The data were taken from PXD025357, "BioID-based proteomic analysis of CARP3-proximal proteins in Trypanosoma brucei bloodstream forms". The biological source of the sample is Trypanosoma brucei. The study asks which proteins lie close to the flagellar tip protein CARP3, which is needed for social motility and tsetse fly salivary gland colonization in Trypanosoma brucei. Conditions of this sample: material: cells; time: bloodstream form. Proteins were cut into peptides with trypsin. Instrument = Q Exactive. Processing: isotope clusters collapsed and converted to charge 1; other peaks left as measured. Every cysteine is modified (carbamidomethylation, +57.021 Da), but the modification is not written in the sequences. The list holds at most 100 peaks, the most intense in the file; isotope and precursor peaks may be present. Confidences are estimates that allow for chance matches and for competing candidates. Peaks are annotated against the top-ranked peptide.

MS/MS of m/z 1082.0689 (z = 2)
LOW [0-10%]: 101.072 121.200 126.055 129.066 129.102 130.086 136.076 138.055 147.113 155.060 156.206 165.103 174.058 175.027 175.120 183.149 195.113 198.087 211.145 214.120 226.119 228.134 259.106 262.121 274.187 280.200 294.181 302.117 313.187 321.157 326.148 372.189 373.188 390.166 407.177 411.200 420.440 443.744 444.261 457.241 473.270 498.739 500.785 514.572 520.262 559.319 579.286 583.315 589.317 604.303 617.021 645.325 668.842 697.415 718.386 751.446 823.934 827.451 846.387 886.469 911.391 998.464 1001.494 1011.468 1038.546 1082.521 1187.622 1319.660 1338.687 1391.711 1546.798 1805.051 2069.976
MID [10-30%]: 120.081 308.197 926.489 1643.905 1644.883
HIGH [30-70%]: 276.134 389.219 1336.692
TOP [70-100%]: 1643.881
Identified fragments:
mz,ion
101.072,imm. Q
120.081,imm. F
129.102,y1-H2O
130.086,y1-NH3
136.076,imm. Y
147.113,y1
183.149,PI-CO internal
195.113,PP internal
211.145,PI internal
226.119,QP internal
259.106,b2-NH3
276.134,b2
294.181,y2
308.197,PPI internal
372.189,b3-NH3
373.188,QLM internal
389.219,b3
411.200,PGQQ internal
457.241,y3
520.262,b4
579.286,PGQQPA internal
645.325,y5
668.842,y12++
827.451,b7
926.489,y8
1319.660,y12-NH3
1336.692,y12
1643.881,y15
1644.883,y15 13C
ID: FQLMPPIPGQQPAISTYFK
Match confidence: 99%
Calculated mass: 2162.1234 Da | Precursor error: -0.1 ppm | Backbone bonds with an ion: 9 of 18 | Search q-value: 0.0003 | Source protein: Clathrin heavy chain (Tb10.70.0830, Q38B01) | Position in protein: 403-421 | Precursor neutral mass: 2162.123 Da